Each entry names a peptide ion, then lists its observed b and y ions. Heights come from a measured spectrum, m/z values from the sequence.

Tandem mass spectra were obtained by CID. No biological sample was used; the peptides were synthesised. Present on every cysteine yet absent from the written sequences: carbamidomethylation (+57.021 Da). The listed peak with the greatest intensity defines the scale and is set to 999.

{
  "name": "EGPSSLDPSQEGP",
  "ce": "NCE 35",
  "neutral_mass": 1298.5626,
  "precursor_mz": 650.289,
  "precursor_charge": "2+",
  "peaks": [[187.0713,3,"b2"],[284.1241,29,"b3"],[302.1347,38,"y3"],[371.1561,46,"b4"],[430.1932,34,"y4"],[458.1881,23,"b5"],[517.2253,55,"y5"],[571.2722,284,"b6"],[614.2780,999,"y6"],[686.2991,856,"b7"],[729.3050,417,"y7"],[783.3519,32,"b8"],[842.3890,27,"y8"],[870.3840,52,"b9"],[929.4211,113,"y9"],[998.4425,126,"b10"],[1016.4531,2,"y10"],[1113.5059,4,"y11"],[1127.4851,179,"b11"],[1170.5273,1,"y12"],[1184.5066,159,"b12"]]
}

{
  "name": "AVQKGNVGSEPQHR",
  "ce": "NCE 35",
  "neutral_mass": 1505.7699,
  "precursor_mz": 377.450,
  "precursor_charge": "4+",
  "peaks": [[147.4170,6,"y3^3+"],[171.1128,205,"b2"],[175.1190,33,"y1"],[220.6219,25,"y3^2+"],[251.7928,3,"y6^3+"],[269.1483,70,"y4^2+"],[270.8000,38,"y7^3+"],[299.1714,51,"b3"],[303.8228,16,"y8^3+"],[312.1779,18,"y2"],[333.6695,40,"y5^2+"],[341.8371,8,"y9^3+"],[349.2032,40,"b7^2+"],[360.8442,82,"y10^3+"],[377.1855,5,"y6^2+"],[377.7140,5,"b8^2+"],[403.5425,56,"y11^3+"],[405.6963,256,"y7^2+"],[421.2299,20,"b9^2+"],[427.2664,31,"b4"],[440.2365,999,"y3"],[444.8933,41,"b13^3+"],[455.2305,31,"y8^2+"],[479.2515,53,"y13^3+"],[484.2878,17,"b5"],[485.7513,11,"b10^2+"],[534.2776,5,"b11^2+"],[537.2892,47,"y4"],[540.7627,12,"y10^2+"],[598.3069,16,"b12^2+"],[598.3307,16,"b6"],[604.8102,3,"y11^2+"],[666.3318,7,"y5"],[697.3992,2,"b7"],[753.3638,2,"y6"],[841.4526,1,"b9"]]
}

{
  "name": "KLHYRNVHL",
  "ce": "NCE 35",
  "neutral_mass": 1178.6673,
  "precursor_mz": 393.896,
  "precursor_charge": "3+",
  "peaks": [[132.1019,104,"y1"],[135.0840,1,"y2^2+"],[190.1263,1,"b3^2+"],[242.1863,101,"b2"],[271.6579,6,"b4^2+"],[319.6903,20,"y5^2+"],[349.7085,319,"b5^2+"],[368.2292,78,"y3"],[379.2452,651,"b3"],[401.2219,23,"y6^2+"],[406.7299,53,"b6^2+"],[456.2641,79,"b7^2+"],[469.7514,999,"y7^2+"],[482.2722,119,"y4"],[524.7936,755,"b8^2+"],[526.2934,424,"y8^2+"],[542.3085,19,"b4"],[638.3733,7,"y5"],[698.4097,54,"b5"],[801.4366,7,"y6"],[812.4526,2,"b6"],[911.5210,1,"b7"],[938.4955,1,"y7"]]
}